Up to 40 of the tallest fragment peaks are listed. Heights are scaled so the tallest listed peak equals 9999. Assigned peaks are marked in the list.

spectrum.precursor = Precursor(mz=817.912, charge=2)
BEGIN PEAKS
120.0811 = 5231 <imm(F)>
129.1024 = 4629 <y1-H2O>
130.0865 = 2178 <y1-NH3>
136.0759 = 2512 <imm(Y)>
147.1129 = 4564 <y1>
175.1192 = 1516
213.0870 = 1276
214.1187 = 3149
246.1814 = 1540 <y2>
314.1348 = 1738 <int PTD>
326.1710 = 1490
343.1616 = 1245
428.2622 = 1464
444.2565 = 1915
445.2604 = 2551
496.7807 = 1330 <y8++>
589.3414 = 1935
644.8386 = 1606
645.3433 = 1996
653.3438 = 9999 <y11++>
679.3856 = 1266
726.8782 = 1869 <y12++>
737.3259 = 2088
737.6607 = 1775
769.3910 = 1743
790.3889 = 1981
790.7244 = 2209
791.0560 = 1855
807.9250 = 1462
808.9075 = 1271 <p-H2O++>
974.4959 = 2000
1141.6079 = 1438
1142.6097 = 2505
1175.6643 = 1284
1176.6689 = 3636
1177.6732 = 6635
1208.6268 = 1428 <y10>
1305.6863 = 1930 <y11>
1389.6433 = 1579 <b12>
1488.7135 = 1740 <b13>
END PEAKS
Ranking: {"(-17.03)-QAFPTDEQIRGYVK": 0.90}
Monoisotopic mass: 1633.8100 Da | Explained intensity: 46% | Backbone bonds with an ion: 6 of 13 | Neutral mass: 1633.809 Da | Order not shown by the fragments: Q1-A2, T5-D6, E7-Y12

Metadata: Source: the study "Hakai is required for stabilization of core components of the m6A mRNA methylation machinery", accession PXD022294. Sample origin: Drosophila melanogaster. The peptides result from digestion with trypsin. Data were collected with HCD fragmentation on Q Exactive Plus.